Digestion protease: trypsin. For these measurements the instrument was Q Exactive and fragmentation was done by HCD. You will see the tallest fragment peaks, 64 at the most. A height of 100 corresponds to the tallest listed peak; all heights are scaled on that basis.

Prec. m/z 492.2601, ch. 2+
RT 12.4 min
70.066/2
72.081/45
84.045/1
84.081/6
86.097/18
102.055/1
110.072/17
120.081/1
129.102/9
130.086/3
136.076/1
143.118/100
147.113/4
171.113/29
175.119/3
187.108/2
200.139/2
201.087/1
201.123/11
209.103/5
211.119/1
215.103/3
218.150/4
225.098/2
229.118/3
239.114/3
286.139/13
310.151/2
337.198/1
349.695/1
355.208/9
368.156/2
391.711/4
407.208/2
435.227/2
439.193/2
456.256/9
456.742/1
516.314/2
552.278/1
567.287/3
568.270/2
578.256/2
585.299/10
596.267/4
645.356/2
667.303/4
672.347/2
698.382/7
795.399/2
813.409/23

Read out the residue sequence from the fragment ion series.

At charge 2+, a precursor m/z of 492.2601 gives a neutral mass of 982.506 Da.

We read the y series from the C-terminus, starting from water plus a proton (19.018):
y1 147.113: +128.095 = K
y2 218.150: +71.037 = A
y3 355.208: +137.058 = H
y4 456.256: +101.048 = T
y5 585.299: +129.043 = E
y6 698.382: +113.083 = L/I
y7 813.409: +115.027 = D
MH+ minus the last y ion: 170.10 = perhaps A + V, or G + L/I (order unknown)

With a proton (1.007) as the starting point, the b ladder from the N-terminus reads:
b2 171.113: +170.106 = perhaps A + V, or G + L/I (order unknown)
b3 286.139: +115.026 = D

Reading, N- to C-terminus: {170.106}DLETHAK (unresolved stretches are given as masses). Leu and Ile weigh the same, so both are written L.

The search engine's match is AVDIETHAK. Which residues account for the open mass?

AV accounts for the 170.106 gap (calc. 170.106).
Calculated mass 982.508 Da; observed 982.506 Da.

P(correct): 0.99
Assigned peaks: 143.118: a2+, 72.081: immonium V, 171.113: b2+, 813.409: y7+, 86.097: immonium L/I, 110.072: immonium H, 286.139: b3+, 201.123: y2-NH3+, 585.299: y5+, 129.102: y1-H2O+, 355.208: y3+, 456.256: y4+, 698.382: y6+, 84.081: immonium K-NH3, 209.103: int HA, 218.150: y2+, 147.113: y1+, 239.114: int TH, 215.103: int VD, 567.287: y5-H2O+, 229.118: int DI, 130.086: y1-NH3+, 568.270: y5-NH3+, 310.151: int THA, 407.208: y7++, 200.139: y2-H2O+, 795.399: y7-H2O+, 439.193: int ETHA, 368.156: int ETH, 187.108: int VD-CO, 102.055: immonium E, 456.742: y8++, 349.695: y6++, 337.198: y3-H2O+, 84.045: immonium E-H2O, 211.119: int TH-CO